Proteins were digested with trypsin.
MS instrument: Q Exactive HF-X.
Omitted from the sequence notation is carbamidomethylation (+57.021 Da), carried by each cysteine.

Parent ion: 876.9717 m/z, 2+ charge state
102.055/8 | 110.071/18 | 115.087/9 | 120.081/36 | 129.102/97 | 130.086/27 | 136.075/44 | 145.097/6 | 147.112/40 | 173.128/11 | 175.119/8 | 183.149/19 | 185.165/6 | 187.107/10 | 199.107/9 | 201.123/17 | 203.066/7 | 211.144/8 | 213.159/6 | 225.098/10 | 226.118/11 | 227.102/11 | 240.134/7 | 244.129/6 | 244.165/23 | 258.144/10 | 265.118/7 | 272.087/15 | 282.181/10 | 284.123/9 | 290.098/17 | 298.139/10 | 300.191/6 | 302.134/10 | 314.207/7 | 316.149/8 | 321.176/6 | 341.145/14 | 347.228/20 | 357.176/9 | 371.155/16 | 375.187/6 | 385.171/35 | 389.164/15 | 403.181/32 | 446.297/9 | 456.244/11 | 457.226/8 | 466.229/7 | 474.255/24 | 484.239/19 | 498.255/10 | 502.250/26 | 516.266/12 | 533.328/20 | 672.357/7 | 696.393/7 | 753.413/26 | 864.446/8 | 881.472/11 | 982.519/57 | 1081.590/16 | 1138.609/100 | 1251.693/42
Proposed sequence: VSDSLIGVTQGYSVTVK (confidence 99%)
PTMs: none; Share of listed intensity explained: 72%; Bond coverage: 14 of 16; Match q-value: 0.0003
Peak annotations:
102.055/8 = unknown | 110.071/18 = unknown | 115.087/9 = unknown | 120.081/36 = unknown | 129.102/97 = y1-H2O | 130.086/27 = y1-NH3 | 136.075/44 = imm Y | 145.097/6 = unknown | 147.112/40 = y1 | 173.128/11 = int SL-CO | 175.119/8 = unknown | 183.149/19 = unknown | 185.165/6 = unknown | 187.107/10 = b2 | 199.107/9 = unknown | 201.123/17 = int SL | 203.066/7 = int SD | 211.144/8 = unknown | 213.159/6 = unknown | 225.098/10 = unknown | 226.118/11 = unknown | 227.102/11 = unknown | 240.134/7 = int GVT-H2O | 244.129/6 = unknown | 244.165/23 = unknown | 258.144/10 = int GVT | 265.118/7 = unknown | 272.087/15 = int SDS-H2O | 282.181/10 = int VTV-H2O | 284.123/9 = b3-H2O | 290.098/17 = int SDS | 298.139/10 = int DSL-H2O | 300.191/6 = int VTV | 302.134/10 = b3 | 314.207/7 = int SLI | 316.149/8 = int DSL | 321.176/6 = unknown | 341.145/14 = unknown | 347.228/20 = y3 | 357.176/9 = unknown | 371.155/16 = b4-H2O | 375.187/6 = unknown | 385.171/35 = unknown | 389.164/15 = b4 | 403.181/32 = int SDSL | 446.297/9 = y4 | 456.244/11 = unknown | 457.226/8 = unknown | 466.229/7 = unknown | 474.255/24 = a5 | 484.239/19 = b5-H2O | 498.255/10 = unknown | 502.250/26 = b5 | 516.266/12 = unknown | 533.328/20 = y5 | 672.357/7 = b7 | 696.393/7 = y6 | 753.413/26 = y7 | 864.446/8 = y8-NH3 | 881.472/11 = y8 | 982.519/57 = y9 | 1081.590/16 = y10 | 1138.609/100 = y11 | 1251.693/42 = y12